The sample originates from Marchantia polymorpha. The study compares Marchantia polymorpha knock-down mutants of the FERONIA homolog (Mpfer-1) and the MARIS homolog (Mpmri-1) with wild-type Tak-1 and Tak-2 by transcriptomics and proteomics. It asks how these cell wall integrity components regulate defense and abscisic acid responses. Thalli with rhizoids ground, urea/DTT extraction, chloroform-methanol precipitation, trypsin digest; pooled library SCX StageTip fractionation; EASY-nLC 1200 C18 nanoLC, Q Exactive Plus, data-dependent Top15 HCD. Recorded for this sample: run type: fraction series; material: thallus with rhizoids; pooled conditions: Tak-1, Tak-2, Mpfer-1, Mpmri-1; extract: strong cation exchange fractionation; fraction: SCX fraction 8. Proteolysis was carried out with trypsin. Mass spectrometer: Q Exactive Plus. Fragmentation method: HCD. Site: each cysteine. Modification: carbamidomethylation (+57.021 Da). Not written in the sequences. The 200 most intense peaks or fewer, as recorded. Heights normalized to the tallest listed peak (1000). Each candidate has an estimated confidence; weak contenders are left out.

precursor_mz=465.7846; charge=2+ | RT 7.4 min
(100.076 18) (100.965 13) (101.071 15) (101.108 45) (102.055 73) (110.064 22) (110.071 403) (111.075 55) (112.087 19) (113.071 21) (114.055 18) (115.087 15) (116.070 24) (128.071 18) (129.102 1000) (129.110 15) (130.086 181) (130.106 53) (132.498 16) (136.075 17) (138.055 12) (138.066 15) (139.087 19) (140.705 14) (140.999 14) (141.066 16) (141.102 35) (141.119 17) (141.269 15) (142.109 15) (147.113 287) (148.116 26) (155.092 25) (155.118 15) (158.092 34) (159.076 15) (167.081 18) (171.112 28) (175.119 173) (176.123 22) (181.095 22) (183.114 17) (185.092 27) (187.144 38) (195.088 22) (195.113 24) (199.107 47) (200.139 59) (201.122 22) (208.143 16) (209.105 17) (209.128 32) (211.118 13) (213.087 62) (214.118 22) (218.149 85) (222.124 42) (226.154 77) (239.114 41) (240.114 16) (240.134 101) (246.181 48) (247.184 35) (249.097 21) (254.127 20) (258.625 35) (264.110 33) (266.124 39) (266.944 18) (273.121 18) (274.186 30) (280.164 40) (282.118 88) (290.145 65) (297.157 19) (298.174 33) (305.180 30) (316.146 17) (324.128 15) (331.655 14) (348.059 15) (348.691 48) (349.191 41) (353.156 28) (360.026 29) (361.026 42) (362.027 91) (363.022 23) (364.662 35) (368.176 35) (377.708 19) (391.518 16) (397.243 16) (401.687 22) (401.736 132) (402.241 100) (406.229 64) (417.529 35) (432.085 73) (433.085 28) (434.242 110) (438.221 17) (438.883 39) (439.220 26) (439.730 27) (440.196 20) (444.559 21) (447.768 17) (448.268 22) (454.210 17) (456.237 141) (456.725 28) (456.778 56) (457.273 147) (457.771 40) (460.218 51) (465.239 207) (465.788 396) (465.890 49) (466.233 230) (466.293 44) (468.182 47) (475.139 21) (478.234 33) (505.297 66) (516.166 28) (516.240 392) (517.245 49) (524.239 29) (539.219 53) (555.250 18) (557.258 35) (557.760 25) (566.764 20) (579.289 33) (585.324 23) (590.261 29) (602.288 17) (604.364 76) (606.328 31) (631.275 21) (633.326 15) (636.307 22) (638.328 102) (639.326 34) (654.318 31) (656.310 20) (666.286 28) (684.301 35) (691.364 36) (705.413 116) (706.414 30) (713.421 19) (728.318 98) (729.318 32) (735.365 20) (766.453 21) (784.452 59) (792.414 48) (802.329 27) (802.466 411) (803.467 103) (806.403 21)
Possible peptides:
1. KPTVVTSAK - confident, 99%
Modified residues: none | Elemental formula: C41H75N11O13 | Theoretical neutral mass: 929.5546 Da | Share of listed intensity explained: 37% | Backbone bonds with an ion: 8 of 8 | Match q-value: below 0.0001 | Protein: dolichyl-diphosphooligosaccharide--protein glycotransferase (AXG93_684s1170, A0A176W6Z1) | Protein positions: 475-483 | Residues whose order the peaks leave open: none
Annotation:
y1-H2O: 129.102
y8: 802.466
y1: 147.113
y1-NH3: 130.086
precursor-NH3(2+): 457.273
y8(2+): 401.736
y7: 705.413
y8 M+1: 803.467
y8(2+) M+1: 402.241
y2: 218.149
b2: 226.154
y6: 604.364
y5: 505.297
y4: 406.229
y2-H2O: 200.139
b8: 784.452
precursor-H2O(2+): 456.778
y1-H2O M+1: 130.106
a1: 101.108
internal PTV-H2O: 280.164
precursor-NH3(2+) M+1: 457.771
internal PTV: 298.174
b2-NH3: 209.128
y7 M+1: 706.414
y3: 305.180
y1 M+1: 148.116
internal PTVVTS: 585.324
y2-NH3: 201.122
b7: 713.421
b2-H2O: 208.143
internal PTVV: 397.243